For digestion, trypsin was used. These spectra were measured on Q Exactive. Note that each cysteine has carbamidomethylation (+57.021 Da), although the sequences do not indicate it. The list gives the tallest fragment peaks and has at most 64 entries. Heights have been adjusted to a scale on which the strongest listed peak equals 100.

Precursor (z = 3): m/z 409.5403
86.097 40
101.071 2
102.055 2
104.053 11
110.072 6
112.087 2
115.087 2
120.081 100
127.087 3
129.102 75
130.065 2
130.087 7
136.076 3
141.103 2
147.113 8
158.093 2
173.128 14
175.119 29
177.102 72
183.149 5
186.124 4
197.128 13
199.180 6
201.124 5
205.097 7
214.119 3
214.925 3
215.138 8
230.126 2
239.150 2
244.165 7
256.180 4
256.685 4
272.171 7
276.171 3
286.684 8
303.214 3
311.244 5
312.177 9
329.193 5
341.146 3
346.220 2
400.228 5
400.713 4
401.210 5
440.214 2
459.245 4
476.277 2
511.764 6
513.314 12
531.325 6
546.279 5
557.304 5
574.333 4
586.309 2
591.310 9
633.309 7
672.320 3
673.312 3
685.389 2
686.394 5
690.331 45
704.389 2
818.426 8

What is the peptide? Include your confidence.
{"GFGFKGSSFHR": "high, 99%"}

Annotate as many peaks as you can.
110.072	immonium H
112.087	immonium R-NH3
120.081	immonium F
158.093	y1-NH3
175.119	y1
177.102	a2
186.124	internal KG
205.097	b2
230.126	y3^2
276.171	internal FK
312.177	y2
400.713	y7-H2O^2
459.245	y3
511.764	y9^2
546.279	y4
633.309	y5
672.320	y6-H2O
673.312	y6-NH3
690.331	y6
818.426	y7